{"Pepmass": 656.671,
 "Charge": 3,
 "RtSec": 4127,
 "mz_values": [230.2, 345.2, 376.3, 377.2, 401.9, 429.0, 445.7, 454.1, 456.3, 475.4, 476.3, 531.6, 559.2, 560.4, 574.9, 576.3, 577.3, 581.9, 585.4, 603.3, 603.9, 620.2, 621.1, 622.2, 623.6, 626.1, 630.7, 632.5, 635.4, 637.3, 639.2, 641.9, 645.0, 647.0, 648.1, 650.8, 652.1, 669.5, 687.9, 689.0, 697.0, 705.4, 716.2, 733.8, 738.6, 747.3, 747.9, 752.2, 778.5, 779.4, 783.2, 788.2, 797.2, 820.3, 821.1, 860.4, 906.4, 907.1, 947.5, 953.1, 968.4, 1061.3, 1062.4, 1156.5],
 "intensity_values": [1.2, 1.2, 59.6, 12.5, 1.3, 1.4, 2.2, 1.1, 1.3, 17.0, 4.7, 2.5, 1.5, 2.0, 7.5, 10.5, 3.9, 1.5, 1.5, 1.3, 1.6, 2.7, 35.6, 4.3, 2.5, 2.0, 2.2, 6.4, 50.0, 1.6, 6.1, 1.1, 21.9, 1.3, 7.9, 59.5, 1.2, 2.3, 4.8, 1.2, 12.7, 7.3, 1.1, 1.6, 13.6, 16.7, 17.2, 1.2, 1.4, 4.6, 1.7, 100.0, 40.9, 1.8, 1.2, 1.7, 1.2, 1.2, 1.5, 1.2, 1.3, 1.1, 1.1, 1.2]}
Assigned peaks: 376.3: y1 +K[TMT6plex], 475.4: y2 +V, 576.3: y3 +T, 705.4: y4 +E, 531.6: b7^2+, 574.9: b8^2+ +S, 632.5: b9^2+ +D, 697.0: b10^2+ +E, 747.3: b11^2+ +T, 797.2: b12^2+ +V, 687.9: b10-H2O^2+, 738.6: b11-H2O^2+, 788.2: b12-H2O^2+, 650.8: precursor-H2O^3+, 377.2: y1 13C, 476.3: y2 13C, 577.3: y3 13C
ID: [TMT6plex]-IIEDC[Carbamidomethyl]SNSDETVK[TMT6plex], high, 99%
Molecular formula: C76[13C]8H140N18[15N]2O31S; Bonds covered: 6 of 12; Protein: Ubiquitin carboxyl-terminal hydrolase 9X (Usp9x, P70398); Residues: 2289-2301

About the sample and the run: Taxonomy: Mus musculus. Protein cleavage by trypsin. Fragmentation by CID. The fragment scans are low resolution (about ±0.5 m/z).